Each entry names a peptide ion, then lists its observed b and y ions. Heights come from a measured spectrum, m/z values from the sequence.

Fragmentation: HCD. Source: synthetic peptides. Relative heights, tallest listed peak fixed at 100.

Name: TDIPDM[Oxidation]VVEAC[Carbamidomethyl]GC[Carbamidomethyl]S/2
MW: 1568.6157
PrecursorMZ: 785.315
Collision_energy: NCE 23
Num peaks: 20
217.082 25 b2+
266.081 37 y2+
323.102 34 y3+
330.166 37 b3+
427.219 5 b4+
483.133 73 y4+
554.170 66 y5+
683.212 100 y6+
689.281 17 b6+
782.281 64 y7+
788.349 55 b7+
881.349 15 y8+
887.418 88 b8+
1016.461 44 b9+
1028.385 4 y9+
1087.498 41 b10+
1143.411 3 y10+
1240.464 76 y11+
1247.528 30 b11+
1304.550 20 b12+

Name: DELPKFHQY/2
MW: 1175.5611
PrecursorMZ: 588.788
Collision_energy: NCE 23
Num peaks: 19
182.081 3 y1+
245.077 83 b2+
310.140 17 y2+
358.161 22 b3+
410.211 35 y6++
434.222 4 b7++
447.199 7 y3+
455.214 1 b4+
466.753 40 y7++
498.251 72 b8++
531.274 21 y8++
583.309 1 b5+
594.267 6 y4+
722.362 5 y5+
730.377 3 b6+
819.415 100 y6+
867.436 33 b7+
932.499 9 y7+
995.495 1 b8+

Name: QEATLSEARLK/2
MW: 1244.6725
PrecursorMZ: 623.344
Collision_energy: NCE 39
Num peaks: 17
147.113 7 y1+
258.108 17 b2+
260.197 4 y2+
329.146 11 b3+
352.208 2 y6++
416.298 5 y3+
430.193 2 b4+
487.335 41 y4+
493.749 2 b9++
550.291 5 b10++
616.378 19 y5+
703.410 100 y6+
816.494 50 y7+
917.541 39 y8+
988.579 61 y9+
1099.574 2 b10+
1117.621 11 y10+